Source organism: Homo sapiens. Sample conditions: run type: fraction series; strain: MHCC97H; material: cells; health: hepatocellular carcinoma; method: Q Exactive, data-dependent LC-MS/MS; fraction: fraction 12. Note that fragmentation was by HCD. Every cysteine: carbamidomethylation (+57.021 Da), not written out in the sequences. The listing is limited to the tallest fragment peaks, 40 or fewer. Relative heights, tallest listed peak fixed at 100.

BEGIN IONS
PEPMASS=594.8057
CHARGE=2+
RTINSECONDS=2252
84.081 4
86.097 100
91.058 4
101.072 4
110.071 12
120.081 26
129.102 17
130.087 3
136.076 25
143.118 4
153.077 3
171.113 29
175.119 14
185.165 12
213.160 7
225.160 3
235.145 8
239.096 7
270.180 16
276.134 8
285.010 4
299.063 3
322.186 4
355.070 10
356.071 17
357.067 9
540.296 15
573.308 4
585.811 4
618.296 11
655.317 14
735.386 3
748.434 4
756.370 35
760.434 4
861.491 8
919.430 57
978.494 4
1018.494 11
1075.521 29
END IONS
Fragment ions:
86.097 → immonium L/I
919.430 → y7
756.370 → y6
171.113 → b2
1075.521 → y9
120.081 → immonium F
136.076 → immonium Y
270.180 → b3
540.296 → y4
655.317 → y5
175.119 → y1
1018.494 → y8
143.118 → a2
322.186 → y2
585.811 → precursor-H2O++
Suggested sequence: IGVYTDFAFR (firm)
Mass error: -0.6 ppm
Share of listed intensity explained: 69%
Bonds covered: 8 of 9
Protein: Polynucleotide 5'-hydroxyl-kinase NOL9 (NOL9, Q5SY16)
Location: 497-506
Precursor neutral mass: 1187.597 Da